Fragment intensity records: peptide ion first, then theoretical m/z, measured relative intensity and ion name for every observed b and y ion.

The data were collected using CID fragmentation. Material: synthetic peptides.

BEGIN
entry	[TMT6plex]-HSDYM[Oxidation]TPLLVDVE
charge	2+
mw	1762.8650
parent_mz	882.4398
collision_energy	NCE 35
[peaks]
mz:1402.724 | ab:30 | ann:b10
mz:1303.655 | ab:80 | ann:b9
mz:1190.571 | ab:80 | ann:b8
mz:980.435 | ab:180 | ann:b6
mz:808.913 | ab:230 | ann:b12^2
mz:784.445 | ab:80 | ann:y7
mz:759.379 | ab:999 | ann:b11^2
mz:732.351 | ab:230 | ann:b4
mz:701.866 | ab:370 | ann:b10^2
mz:652.331 | ab:360 | ann:b9^2
mz:595.789 | ab:380 | ann:b8^2
mz:574.308 | ab:20 | ann:y5
mz:569.288 | ab:30 | ann:b3
mz:539.247 | ab:20 | ann:b7^2
mz:490.721 | ab:20 | ann:b6^2
mz:461.224 | ab:20 | ann:y4
END

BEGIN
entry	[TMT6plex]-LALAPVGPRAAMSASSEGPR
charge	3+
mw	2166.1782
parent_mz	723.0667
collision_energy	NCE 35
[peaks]
mz:1063.484 | ab:141 | ann:y11
mz:997.041 | ab:130 | ann:b19^2
mz:992.447 | ab:141 | ann:y10
mz:948.608 | ab:271 | ann:b8
mz:921.409 | ab:369 | ann:y9
mz:920.003 | ab:999 | ann:b17^2
mz:912.973 | ab:890 | ann:y19^2
mz:877.454 | ab:337 | ann:y18^2
mz:855.482 | ab:185 | ann:b16^2
mz:851.555 | ab:141 | ann:b7
mz:820.912 | ab:369 | ann:y17^2
mz:811.966 | ab:206 | ann:b15^2
mz:794.534 | ab:217 | ann:b6
mz:790.369 | ab:163 | ann:y8
mz:785.394 | ab:271 | ann:y16^2
mz:768.450 | ab:130 | ann:b14^2
mz:736.867 | ab:11 | ann:y15^2
mz:732.932 | ab:43 | ann:b13^2
mz:703.337 | ab:174 | ann:y7
mz:695.465 | ab:98 | ann:b5
mz:689.416 | ab:141 | ann:b12^2
mz:687.333 | ab:98 | ann:y14^2
mz:658.822 | ab:87 | ann:y13^2
mz:632.300 | ab:109 | ann:y6
mz:623.895 | ab:43 | ann:b11^2
mz:610.296 | ab:54 | ann:y12^2
mz:598.413 | ab:532 | ann:b4
mz:588.377 | ab:43 | ann:b10^2
mz:552.858 | ab:163 | ann:b9^2
mz:545.268 | ab:33 | ann:y5
mz:532.245 | ab:11 | ann:y11^2
mz:527.375 | ab:261 | ann:b3
mz:458.236 | ab:33 | ann:y4
mz:414.291 | ab:239 | ann:b2
mz:343.254 | ab:185 | ann:b1
mz:329.193 | ab:369 | ann:y3
mz:316.654 | ab:11 | ann:y6^2
mz:229.622 | ab:11 | ann:y4^2
END

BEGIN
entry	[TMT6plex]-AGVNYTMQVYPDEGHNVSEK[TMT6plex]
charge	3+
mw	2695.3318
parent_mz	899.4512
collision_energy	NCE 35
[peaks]
mz:1754.826 | ab:55 | ann:b14
mz:1730.855 | ab:11 | ann:y13
mz:1697.804 | ab:44 | ann:b13
mz:1602.796 | ab:22 | ann:y12
mz:1568.762 | ab:255 | ann:b12
mz:1503.728 | ab:144 | ann:y11
mz:1453.735 | ab:33 | ann:b11
mz:1356.682 | ab:755 | ann:b10
mz:1340.664 | ab:822 | ann:y10
mz:1243.612 | ab:89 | ann:y9
mz:1198.573 | ab:67 | ann:y19^2
mz:1193.619 | ab:766 | ann:b9
mz:1170.062 | ab:44 | ann:y18^2
mz:1161.039 | ab:111 | ann:b19^2
mz:1128.585 | ab:133 | ann:y8
mz:1120.528 | ab:133 | ann:y17^2
mz:1096.518 | ab:178 | ann:b18^2
mz:1094.550 | ab:355 | ann:b8
mz:1063.507 | ab:22 | ann:y16^2
mz:1053.002 | ab:289 | ann:b17^2
mz:1003.467 | ab:477 | ann:b16^2
mz:999.542 | ab:222 | ann:y7
mz:981.975 | ab:78 | ann:y15^2
mz:966.492 | ab:378 | ann:b7
mz:946.446 | ab:144 | ann:b15^2
mz:942.521 | ab:111 | ann:y6
mz:931.451 | ab:67 | ann:y14^2
mz:865.931 | ab:289 | ann:y13^2
mz:835.451 | ab:721 | ann:b6
mz:805.462 | ab:544 | ann:y5
mz:801.902 | ab:89 | ann:y12^2
mz:752.367 | ab:833 | ann:y11^2
mz:734.403 | ab:389 | ann:b5
mz:691.419 | ab:511 | ann:y4
mz:670.836 | ab:999 | ann:y10^2
mz:622.309 | ab:100 | ann:y9^2
mz:592.350 | ab:577 | ann:y3
mz:571.340 | ab:233 | ann:b4
mz:564.796 | ab:300 | ann:y8^2
mz:505.318 | ab:178 | ann:y2
mz:500.275 | ab:89 | ann:y7^2
mz:471.764 | ab:155 | ann:y6^2
mz:457.297 | ab:122 | ann:b3
mz:376.276 | ab:666 | ann:y1
mz:358.229 | ab:11 | ann:b2
mz:301.207 | ab:55 | ann:b1
END

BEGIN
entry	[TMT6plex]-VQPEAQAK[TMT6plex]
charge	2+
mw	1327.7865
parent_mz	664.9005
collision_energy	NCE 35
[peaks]
mz:1000.562 | ab:290 | ann:y7
mz:953.525 | ab:80 | ann:b7
mz:882.488 | ab:110 | ann:b6
mz:872.504 | ab:999 | ann:y6
mz:775.451 | ab:70 | ann:y5
mz:754.430 | ab:100 | ann:b5
mz:683.393 | ab:170 | ann:b4
mz:646.409 | ab:330 | ann:y4
mz:575.371 | ab:100 | ann:y3
mz:554.350 | ab:20 | ann:b3
mz:457.297 | ab:599 | ann:b2
mz:447.313 | ab:150 | ann:y2
mz:376.276 | ab:140 | ann:y1
mz:329.239 | ab:350 | ann:b1
END

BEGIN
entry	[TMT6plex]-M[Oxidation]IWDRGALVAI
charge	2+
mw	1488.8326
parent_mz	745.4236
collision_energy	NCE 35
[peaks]
mz:1287.708 | ab:40 | ann:b9
mz:1188.640 | ab:50 | ann:b8
mz:1113.641 | ab:130 | ann:y10
mz:1075.556 | ab:20 | ann:b7
mz:1000.557 | ab:140 | ann:y9
mz:947.497 | ab:20 | ann:b5
mz:814.478 | ab:50 | ann:y8
mz:791.396 | ab:230 | ann:b4
mz:699.451 | ab:569 | ann:y7
mz:679.876 | ab:749 | ann:b10^2
mz:676.369 | ab:20 | ann:b3
mz:644.358 | ab:999 | ann:b9^2
mz:594.823 | ab:330 | ann:b8^2
mz:557.324 | ab:20 | ann:y10^2
mz:543.350 | ab:10 | ann:y6
mz:538.281 | ab:60 | ann:b7^2
mz:502.763 | ab:30 | ann:b6^2
mz:490.290 | ab:40 | ann:b2
mz:474.252 | ab:20 | ann:b5^2
mz:415.292 | ab:10 | ann:y4
mz:377.206 | ab:60 | ann:b1
END

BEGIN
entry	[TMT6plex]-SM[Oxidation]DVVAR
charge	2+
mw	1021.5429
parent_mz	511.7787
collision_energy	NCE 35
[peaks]
mz:848.439 | ab:170 | ann:b6
mz:777.401 | ab:130 | ann:b5
mz:706.355 | ab:20 | ann:y6
mz:678.333 | ab:90 | ann:b4
mz:579.265 | ab:559 | ann:b3
mz:559.320 | ab:30 | ann:y5
mz:464.238 | ab:40 | ann:b2
mz:444.293 | ab:999 | ann:y4
mz:345.224 | ab:20 | ann:y3
mz:317.202 | ab:40 | ann:b1
mz:246.156 | ab:20 | ann:y2
mz:175.119 | ab:150 | ann:y1
END

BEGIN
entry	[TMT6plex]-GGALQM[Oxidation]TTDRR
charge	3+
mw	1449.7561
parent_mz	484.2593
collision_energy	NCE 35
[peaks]
mz:1120.551 | ab:375 | ann:b9
mz:648.342 | ab:250 | ann:y5
mz:638.829 | ab:250 | ann:b10^2
mz:528.334 | ab:125 | ann:b4
mz:462.222 | ab:250 | ann:y7^2
mz:166.114 | ab:999 | ann:y2^2
END

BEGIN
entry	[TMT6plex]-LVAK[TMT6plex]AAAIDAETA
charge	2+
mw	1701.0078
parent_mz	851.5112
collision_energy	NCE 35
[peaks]
mz:1359.768 | ab:30 | ann:y12
mz:1311.840 | ab:10 | ann:b9
mz:1260.700 | ab:30 | ann:y11
mz:1196.813 | ab:50 | ann:b8
mz:1189.663 | ab:20 | ann:y10
mz:1083.729 | ab:60 | ann:b7
mz:1012.692 | ab:60 | ann:b6
mz:941.655 | ab:50 | ann:b5
mz:870.618 | ab:30 | ann:b4
mz:806.987 | ab:420 | ann:b12^2
mz:756.464 | ab:859 | ann:b11^2
mz:691.942 | ab:320 | ann:b10^2
mz:656.424 | ab:999 | ann:b9^2
mz:598.910 | ab:230 | ann:b8^2
mz:542.368 | ab:200 | ann:b7^2
mz:513.360 | ab:20 | ann:b3
mz:506.850 | ab:40 | ann:b6^2
mz:506.209 | ab:140 | ann:y5
mz:442.323 | ab:40 | ann:b2
mz:343.254 | ab:40 | ann:b1
END

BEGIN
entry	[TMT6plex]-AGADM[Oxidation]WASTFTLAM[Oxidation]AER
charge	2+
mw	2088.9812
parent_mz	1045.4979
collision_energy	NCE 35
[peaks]
mz:1546.703 | ab:285 | ann:y13
mz:1142.551 | ab:143 | ann:y10
mz:948.445 | ab:143 | ann:b7
mz:544.293 | ab:999 | ann:b4
END